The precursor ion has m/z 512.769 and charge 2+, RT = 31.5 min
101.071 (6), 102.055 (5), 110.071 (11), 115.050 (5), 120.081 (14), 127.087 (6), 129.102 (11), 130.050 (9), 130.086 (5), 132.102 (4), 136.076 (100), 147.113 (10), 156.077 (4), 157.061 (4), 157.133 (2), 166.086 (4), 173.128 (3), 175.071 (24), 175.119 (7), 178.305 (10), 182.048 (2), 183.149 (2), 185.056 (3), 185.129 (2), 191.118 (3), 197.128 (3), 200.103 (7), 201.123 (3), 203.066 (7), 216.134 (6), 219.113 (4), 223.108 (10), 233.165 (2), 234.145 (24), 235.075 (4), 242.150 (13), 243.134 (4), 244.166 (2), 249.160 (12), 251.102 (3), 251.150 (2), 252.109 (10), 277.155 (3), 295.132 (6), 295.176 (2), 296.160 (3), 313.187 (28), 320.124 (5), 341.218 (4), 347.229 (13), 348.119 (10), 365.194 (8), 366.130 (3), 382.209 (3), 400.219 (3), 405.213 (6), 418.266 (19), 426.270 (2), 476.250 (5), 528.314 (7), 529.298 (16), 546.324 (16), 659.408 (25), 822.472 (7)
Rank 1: DSYLQALSK
Probability: 99%
PTMs: none | Share of listed intensity explained: 72% | Protein: Glutathione S-transferase (O3P69_015241, A0AAW0T3Z3) | Location: 124-132 | Observed mass: 1023.523 Da | Residues the ladder does not order: D1-S2
Annotated peaks:
  136.076 immonium Y
  313.187 int LQA
  659.408 y6+
  234.145 y2+
  175.071 a2+
  418.266 y4+
  546.324 y5+
  529.298 y5-NH3+
  242.150 int LQ
  347.229 y3+
  249.160 int YL-CO
  129.102 y1-H2O+
  348.119 b3-H2O+
  223.108 int SY-CO
  147.113 y1+
  203.066 b2+
  200.103 int QA
  528.314 y5-H2O+
  822.472 y7+
  216.134 y2-H2O+
  101.071 immonium Q
  405.213 int YLQ
  130.086 y1-NH3+
  476.250 int YLQA
  251.102 int SY
  201.123 y4-NH3++
  277.155 int YL
  185.056 b2-H2O+
  400.219 int QALS
  366.130 b3+
  185.129 int AL
  157.133 int AL-CO
  426.270 int LQAL

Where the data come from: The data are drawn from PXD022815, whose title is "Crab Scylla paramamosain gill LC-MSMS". The specimen is from Scylla paramamosain. Proteins were digested with trypsin. Spectra were recorded on Orbitrap Fusion Lumos using HCD fragmentation.